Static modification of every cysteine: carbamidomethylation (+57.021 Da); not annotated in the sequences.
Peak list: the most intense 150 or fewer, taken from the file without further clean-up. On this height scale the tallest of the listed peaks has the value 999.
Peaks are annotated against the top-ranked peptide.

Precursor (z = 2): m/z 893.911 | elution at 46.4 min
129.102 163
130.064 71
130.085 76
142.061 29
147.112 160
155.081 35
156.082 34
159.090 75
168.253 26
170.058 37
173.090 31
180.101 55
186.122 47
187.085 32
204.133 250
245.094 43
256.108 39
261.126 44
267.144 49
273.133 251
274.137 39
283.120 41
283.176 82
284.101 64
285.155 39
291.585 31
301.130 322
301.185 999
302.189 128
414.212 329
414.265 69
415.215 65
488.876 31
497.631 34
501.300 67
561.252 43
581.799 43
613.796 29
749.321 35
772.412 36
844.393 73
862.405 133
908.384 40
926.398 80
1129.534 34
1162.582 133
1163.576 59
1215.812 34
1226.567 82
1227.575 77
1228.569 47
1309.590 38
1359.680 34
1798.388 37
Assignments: 147.112 y1, 204.133 y2, 301.185 y3, 414.265 y4, 501.300 y5, 1129.534 y10, 1226.567 y11, 613.796 y11^2, 301.130 b2, 414.212 b3, 561.252 b4, 129.102 y1-H2O, 130.085 y1-NH3, 186.122 y2-H2O, 283.176 y3-H2O, 1162.582 y11-CH4SO, 283.120 b2-H2O, 284.101 b2-NH3, 273.133 a2, 155.081 int. PG, 245.094 int. M[+15.9949]P, 261.126 int. LM[+15.9949], 159.090 immonium W, 274.137 a2 M+1, 302.189 y3 M+1, 415.215 b3 M+1, 1163.576 y11-CH4SO M+1, 1227.575 y11 M+1, 1228.569 y11 M+2
Candidates, best first:
1) NWLM[+15.9949]PM[+15.9949]HQTDSLPGK (prob. 99%)
Modifications: oxidation on M4 and oxidation on M6
Molecular formula: C77H119N21O24S2
Monoisotopic mass: 1785.8178 Da
Explained intensity: 77%
Bond coverage: 9 of 14
Order not shown by the fragments: N1-W2, M6-D10

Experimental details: The sample originates from Nitrospira moscoviensis. Sample details: run type: fraction series; strain: M-1; genome: NZ_CP011801.1; material: cells; medium: NOB mineral salts medium with nitrite; setting: membrane bioreactor, steady state; extract: soluble protein fraction, high pH reversed-phase fractionated; fraction: high pH fraction 6. Digestion of the proteins employed trypsin. Measurements were performed with Q Exactive as the instrument.